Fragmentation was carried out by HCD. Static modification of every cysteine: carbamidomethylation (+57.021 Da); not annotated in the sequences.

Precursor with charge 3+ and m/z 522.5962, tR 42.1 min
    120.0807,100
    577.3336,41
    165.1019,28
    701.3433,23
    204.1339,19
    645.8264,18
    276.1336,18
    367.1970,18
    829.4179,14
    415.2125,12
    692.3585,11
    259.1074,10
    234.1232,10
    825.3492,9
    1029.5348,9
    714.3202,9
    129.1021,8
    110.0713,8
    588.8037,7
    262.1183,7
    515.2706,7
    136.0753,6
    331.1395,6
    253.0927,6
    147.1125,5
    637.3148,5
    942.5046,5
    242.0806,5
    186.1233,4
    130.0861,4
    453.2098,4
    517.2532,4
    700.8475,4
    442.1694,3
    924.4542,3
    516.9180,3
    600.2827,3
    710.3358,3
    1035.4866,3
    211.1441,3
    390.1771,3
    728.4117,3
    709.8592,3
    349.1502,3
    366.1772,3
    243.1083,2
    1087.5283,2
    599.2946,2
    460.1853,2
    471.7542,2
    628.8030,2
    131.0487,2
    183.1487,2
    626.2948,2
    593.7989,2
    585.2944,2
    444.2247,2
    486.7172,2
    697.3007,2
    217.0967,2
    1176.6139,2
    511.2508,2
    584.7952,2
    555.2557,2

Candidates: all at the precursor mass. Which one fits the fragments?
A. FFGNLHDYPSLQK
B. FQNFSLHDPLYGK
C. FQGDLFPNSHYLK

(B)

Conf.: 99%
Peak annotations:
m/z 110.0713: imm. H
m/z 120.0807: imm. F
m/z 129.1021: y1-H2O
m/z 130.0861: y1-NH3
m/z 136.0753: imm. Y
m/z 147.1125: y1
m/z 183.1487: PL-CO internal
m/z 186.1233: y2-H2O
m/z 204.1339: y2
m/z 211.1441: PL internal
m/z 234.1232: NF-CO internal
m/z 243.1083: QN internal
m/z 253.0927: HD internal
m/z 259.1074: b2-NH3
m/z 262.1183: NF internal
m/z 276.1336: b2
m/z 331.1395: NFS-H2O internal
m/z 349.1502: NFS internal
m/z 366.1772: LHD internal
m/z 367.1970: y3
m/z 390.1771: b3
m/z 415.2125: y7^2+
m/z 453.2098: SLHD internal
m/z 471.7542: y8^2+
m/z 486.7172: b8-NH3^2+
m/z 515.2706: y9^2+
m/z 516.9180: p-NH3^3+
m/z 517.2532: p-NH3^3+ 13C
m/z 577.3336: y5
m/z 588.8037: y10^2+
m/z 637.3148: y11-NH3^2+
m/z 645.8264: y11^2+
m/z 692.3585: y6
m/z 700.8475: y12-H2O^2+
m/z 709.8592: y12^2+
m/z 710.3358: b12^2+
m/z 829.4179: y7
m/z 942.5046: y8
m/z 1029.5348: y9